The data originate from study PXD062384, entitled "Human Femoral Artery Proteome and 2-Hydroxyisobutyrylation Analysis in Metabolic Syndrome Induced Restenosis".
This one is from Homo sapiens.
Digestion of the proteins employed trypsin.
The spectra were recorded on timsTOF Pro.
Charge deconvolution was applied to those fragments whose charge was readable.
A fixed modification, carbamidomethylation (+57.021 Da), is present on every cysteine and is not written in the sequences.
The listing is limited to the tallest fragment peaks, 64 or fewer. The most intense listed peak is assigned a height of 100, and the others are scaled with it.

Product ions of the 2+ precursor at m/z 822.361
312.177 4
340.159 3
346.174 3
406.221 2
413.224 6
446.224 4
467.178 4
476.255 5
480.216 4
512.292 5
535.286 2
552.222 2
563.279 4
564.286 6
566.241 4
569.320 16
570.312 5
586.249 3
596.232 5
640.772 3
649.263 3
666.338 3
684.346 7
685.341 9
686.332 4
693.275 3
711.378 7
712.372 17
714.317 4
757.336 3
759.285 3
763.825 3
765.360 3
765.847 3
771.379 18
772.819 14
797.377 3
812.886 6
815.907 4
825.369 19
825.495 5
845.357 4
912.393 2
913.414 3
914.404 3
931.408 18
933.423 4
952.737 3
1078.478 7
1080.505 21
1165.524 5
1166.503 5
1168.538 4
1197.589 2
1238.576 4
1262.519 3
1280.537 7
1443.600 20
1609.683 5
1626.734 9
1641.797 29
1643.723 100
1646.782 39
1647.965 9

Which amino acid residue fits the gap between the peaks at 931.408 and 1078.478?
Taking the difference yields 147.070, in agreement with phenylalanine (F), residue mass 147.068.

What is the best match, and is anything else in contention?
VTYDSFCSN[Deamidated]GVTHR
Assignment confidence: very strong

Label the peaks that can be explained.
312.18: y2, 346.17: b3-18, 413.22: y3, 467.18: int TYDS, 512.29: y4, 566.24: b5, 569.32: y5, 640.77: y11(2+), 666.34: y6-18, 684.35: y6, 763.83: y13-18(2+), 771.38: y7, 772.82: y13(2+), 931.41: y8, 1078.48: y9, 1165.52: y10, 1262.52: y11-18, 1280.54: y11, 1443.60: y12, 1643.72: p